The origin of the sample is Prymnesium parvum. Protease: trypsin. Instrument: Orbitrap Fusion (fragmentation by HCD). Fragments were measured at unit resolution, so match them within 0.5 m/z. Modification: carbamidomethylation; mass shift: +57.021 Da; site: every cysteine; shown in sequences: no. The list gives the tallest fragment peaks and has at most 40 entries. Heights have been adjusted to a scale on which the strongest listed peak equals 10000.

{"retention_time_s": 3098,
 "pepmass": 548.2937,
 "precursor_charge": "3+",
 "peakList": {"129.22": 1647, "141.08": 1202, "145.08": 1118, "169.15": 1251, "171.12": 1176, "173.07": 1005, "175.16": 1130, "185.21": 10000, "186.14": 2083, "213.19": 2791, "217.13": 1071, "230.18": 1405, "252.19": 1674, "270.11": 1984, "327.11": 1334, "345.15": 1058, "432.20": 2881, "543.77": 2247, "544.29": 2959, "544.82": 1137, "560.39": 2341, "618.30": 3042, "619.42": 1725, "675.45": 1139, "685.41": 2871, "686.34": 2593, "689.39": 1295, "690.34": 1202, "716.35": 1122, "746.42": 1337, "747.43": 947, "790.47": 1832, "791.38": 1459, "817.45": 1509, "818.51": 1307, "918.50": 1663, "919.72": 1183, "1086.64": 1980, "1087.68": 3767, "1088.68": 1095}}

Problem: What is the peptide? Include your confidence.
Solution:
1. VLGATDPATAADGSLRK, probability 0.99

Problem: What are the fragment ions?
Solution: 171.12 is b(4)++, 185.21 is a(2)+, 213.19 is b(2)+, 252.19 is b(3)-H2O+ or y(4)++, 270.11 is b(3)+, 544.29 is y(11)++, 560.39 is y(5)+, 675.45 is y(6)+, 716.35 is y(15)++, 746.42 is y(7)+, 817.45 is y(8)+, 918.50 is y(9)+, 1086.64 is y(11)+

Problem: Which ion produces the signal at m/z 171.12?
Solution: The peak at m/z 171.12 comes from b(4)++, that is, the first 4 residues (VLGA), charge 2+.

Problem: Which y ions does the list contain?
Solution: y5, y6, y7, y8, y9, y11 and y15.

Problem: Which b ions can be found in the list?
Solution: b2, b3 and b4.